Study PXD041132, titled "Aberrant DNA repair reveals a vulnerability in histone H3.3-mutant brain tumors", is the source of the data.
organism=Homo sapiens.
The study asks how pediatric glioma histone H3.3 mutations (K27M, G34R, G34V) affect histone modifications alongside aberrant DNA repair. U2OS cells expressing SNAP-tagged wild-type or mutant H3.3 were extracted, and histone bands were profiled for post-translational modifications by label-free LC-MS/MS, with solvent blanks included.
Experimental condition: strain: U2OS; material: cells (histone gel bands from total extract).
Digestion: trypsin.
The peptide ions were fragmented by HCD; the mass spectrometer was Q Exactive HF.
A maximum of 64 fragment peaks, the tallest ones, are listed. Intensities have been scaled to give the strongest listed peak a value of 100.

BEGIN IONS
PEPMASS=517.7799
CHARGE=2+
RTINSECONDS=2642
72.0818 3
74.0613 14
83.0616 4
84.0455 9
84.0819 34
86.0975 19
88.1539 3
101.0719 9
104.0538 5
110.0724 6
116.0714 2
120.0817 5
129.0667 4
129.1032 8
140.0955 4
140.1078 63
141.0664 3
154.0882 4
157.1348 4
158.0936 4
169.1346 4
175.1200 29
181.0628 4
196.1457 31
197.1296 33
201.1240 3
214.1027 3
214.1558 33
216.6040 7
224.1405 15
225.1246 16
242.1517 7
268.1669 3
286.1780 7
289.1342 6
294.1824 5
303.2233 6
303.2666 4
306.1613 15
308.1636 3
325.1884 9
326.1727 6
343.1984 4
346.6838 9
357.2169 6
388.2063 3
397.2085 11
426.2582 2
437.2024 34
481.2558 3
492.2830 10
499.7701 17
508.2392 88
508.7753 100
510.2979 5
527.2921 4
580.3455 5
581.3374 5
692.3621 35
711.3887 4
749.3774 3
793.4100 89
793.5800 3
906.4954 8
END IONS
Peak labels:
m/z 74.0613: imm T
m/z 84.0455: imm Q-NH3
m/z 86.0975: imm L/I
m/z 101.0719: a1
m/z 104.0538: imm M
m/z 158.0936: y1-NH3
m/z 175.1200: y1
m/z 214.1558: a2
m/z 224.1405: b2-H2O
m/z 225.1246: b2-NH3
m/z 242.1517: b2
m/z 268.1669: int(TK(+56.03)-H2O)
m/z 286.1780: int(TK(+56.03))
m/z 289.1342: y2-NH3
m/z 306.1613: y2
m/z 325.1884: b3-H2O
m/z 326.1727: b3-NH3
m/z 343.1984: b3
m/z 346.6838: y5++
m/z 357.2169: int(TK(+56.03)A)
m/z 388.2063: y6-H2O++
m/z 397.2085: y6++
m/z 437.2024: y3
m/z 508.2392: y4
m/z 508.7753: precursor-H2O++
m/z 510.2979: b4-NH3
m/z 580.3455: b5-H2O
m/z 581.3374: b5-NH3
m/z 692.3621: y5
m/z 711.3887: b6-H2O
m/z 793.4100: y6
m/z 906.4954: y7
First choice: QLTK(+56.03)AMMR
Estimated probability: 90%
Modified residues: propionylation on K4
Chemical formula: C43H79N13O12S2
Calculated monoisotopic mass: 1033.5413 Da
Share of listed intensity explained: 68%
Backbone bonds with an ion: 7 of 7
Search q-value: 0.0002
Taxon: Homo sapiens
Neutral mass: 1033.545 Da
Residues whose order the peaks leave open: none